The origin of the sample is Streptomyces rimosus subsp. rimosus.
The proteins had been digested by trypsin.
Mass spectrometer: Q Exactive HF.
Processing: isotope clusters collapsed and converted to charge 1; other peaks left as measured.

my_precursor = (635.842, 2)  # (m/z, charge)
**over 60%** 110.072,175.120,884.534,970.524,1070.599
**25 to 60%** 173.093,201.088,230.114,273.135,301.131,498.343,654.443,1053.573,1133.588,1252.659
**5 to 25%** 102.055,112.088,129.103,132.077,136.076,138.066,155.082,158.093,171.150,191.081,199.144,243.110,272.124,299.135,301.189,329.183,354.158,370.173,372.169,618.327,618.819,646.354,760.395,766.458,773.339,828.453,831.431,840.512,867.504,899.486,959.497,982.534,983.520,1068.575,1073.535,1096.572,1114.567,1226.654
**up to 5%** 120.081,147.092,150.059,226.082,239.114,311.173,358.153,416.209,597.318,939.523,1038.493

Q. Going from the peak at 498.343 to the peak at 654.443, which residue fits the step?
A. The observed gap, 156.100, agrees with the residue mass of arginine (R), 156.101.

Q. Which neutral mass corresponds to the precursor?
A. A neutral mass of 1269.669 Da follows from (m/z − 1.00728) × 2.

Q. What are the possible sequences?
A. AEADTERPLLR, probability 99%

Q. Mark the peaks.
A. 175.120 -> y1; 498.343 -> y4; 654.443 -> y5; 884.534 -> y7; 1070.599 -> y9; 201.088 -> b2; 272.124 -> b3; 773.339 -> b7; 1096.572 -> b10; 158.093 -> y1-NH3; 766.458 -> y6-NH3; 867.504 -> y7-NH3; 982.534 -> y8-NH3; 1053.573 -> y9-NH3; 173.093 -> a2; 1068.575 -> a10; 102.055 -> Imm-E; 112.088 -> Imm-R-NH3

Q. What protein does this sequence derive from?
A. NYN domain protein (SRIMR7_30740, A0ABY3Z8W1), residues 45 to 55.

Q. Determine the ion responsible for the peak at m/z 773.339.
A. m/z 773.339: b7, the first 7 residues (AEADTER), charge 1+.

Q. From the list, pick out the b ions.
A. b2, b3, b7 and b10.

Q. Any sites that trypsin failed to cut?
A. It has none.